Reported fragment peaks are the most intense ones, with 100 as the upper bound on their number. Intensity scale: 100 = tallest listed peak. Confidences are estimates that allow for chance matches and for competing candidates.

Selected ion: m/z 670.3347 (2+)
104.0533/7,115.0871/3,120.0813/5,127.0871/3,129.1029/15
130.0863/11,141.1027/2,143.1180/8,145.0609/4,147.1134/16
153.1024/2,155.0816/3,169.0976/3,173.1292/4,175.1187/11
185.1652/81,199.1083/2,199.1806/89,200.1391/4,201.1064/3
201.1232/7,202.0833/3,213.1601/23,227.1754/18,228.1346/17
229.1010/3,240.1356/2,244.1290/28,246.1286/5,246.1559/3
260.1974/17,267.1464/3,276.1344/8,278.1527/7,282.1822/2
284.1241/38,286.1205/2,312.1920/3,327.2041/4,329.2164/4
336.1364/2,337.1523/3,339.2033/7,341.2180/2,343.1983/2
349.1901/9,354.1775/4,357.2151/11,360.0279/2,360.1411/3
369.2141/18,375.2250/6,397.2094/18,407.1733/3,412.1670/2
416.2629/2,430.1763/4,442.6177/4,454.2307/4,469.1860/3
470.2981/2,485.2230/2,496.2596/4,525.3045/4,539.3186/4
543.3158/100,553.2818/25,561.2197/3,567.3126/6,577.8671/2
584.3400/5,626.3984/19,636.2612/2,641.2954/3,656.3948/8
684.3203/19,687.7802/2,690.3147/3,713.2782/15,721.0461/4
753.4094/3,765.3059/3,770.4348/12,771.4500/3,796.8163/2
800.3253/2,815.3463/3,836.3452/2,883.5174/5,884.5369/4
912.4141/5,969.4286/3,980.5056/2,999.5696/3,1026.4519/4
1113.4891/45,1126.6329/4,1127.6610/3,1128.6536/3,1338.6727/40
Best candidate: IISGGPMMGFAMK
Confidence in the match: firm
PTMs: none | Formula: C59H98N14O15S3 | Monoisotopic mass: 1338.6498 Da | Precursor mass error: +3.7 ppm | Share of listed intensity explained: 32% | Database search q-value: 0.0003 | Observed mass: 1338.655 Da | Stretches of unproven order: none
Assignments:
imm(M)	104.0533
imm(F)	120.0813
y1-H2O	129.1029
y1-NH3	130.0863
y1	147.1134
a2	199.1806
SGG internal	202.0833
b2	227.1754
GFA internal	276.1344
y2	278.1527
GPM internal	286.1205
MGF internal	336.1364
y3	349.1901
PMM internal	360.1411
MGFA internal	407.1733
y9++	485.2230
y4	496.2596
b6	525.3045
y5	553.2818
y6	684.3203
y8	912.4141
y9	969.4286
y10	1026.4519
y11	1113.4891

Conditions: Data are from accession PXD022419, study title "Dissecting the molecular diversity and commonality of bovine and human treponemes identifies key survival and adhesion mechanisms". Enzyme used for proteolysis: trypsin. Run on Q Exactive.